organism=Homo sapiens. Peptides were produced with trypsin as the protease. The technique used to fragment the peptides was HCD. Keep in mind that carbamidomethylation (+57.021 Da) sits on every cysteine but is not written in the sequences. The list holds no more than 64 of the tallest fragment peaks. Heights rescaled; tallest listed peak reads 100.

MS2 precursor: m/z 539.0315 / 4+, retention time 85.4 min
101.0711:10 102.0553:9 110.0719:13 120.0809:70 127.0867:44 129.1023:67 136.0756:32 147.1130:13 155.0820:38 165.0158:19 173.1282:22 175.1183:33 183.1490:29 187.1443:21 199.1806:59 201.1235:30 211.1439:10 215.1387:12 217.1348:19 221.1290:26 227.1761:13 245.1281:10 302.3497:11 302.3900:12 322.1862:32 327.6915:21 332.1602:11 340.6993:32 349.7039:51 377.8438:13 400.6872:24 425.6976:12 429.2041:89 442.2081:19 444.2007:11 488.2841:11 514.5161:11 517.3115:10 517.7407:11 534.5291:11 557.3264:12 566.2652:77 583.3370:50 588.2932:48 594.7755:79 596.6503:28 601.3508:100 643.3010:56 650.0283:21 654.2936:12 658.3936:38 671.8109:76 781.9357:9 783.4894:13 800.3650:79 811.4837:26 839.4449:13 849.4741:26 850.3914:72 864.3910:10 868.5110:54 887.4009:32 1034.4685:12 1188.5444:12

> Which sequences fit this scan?
1. VRMLTPLGPGPFSPDHEFR | very high, 99%

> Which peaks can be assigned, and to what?
imm. E = 102.0553 | imm. H = 110.0719 | b2-NH3++ = 120.0809 | internal-GP-CO = 127.0867 | internal-GP = 155.0820 | y1 = 175.1183 | internal-PL-CO = 183.1490 | internal-LT-CO = 187.1443 | internal-PL = 211.1439 | internal-LT = 215.1387 | internal-PF-CO = 217.1348 | internal-PF = 245.1281 | y2 = 322.1862 | internal-PFS = 332.1602 | b6-H2O++ = 340.6993 | b6++ = 349.7039 | y9+++ = 377.8438 | y6++ = 400.6872 | y11+++ = 429.2041 | y7++ = 444.2007 | y8++ = 517.7407 | prec-H2O++++ = 534.5291 | y9++ = 566.2652 | b5-H2O = 583.3370 | y4 = 588.2932 | y10++ = 594.7755 | b5 = 601.3508 | y11++ = 643.3010 | y12++ = 671.8109 | a7 = 783.4894 | y6 = 800.3650 | b7 = 811.4837 | b8 = 868.5110 | y7 = 887.4009 | y8 = 1034.4685 | y10 = 1188.5444

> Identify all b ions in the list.
b5, b6, b7 and b8.

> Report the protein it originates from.
Ephrin type-A receptor 1 (EPHA1, P21709), residues 516 to 534.

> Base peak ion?
At m/z 601.3508 the ion is b5, which denotes the first 5 residues (VRMLT), charge 1+.

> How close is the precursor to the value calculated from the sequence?
Calc. m/z 539.0295, error +3.8 ppm.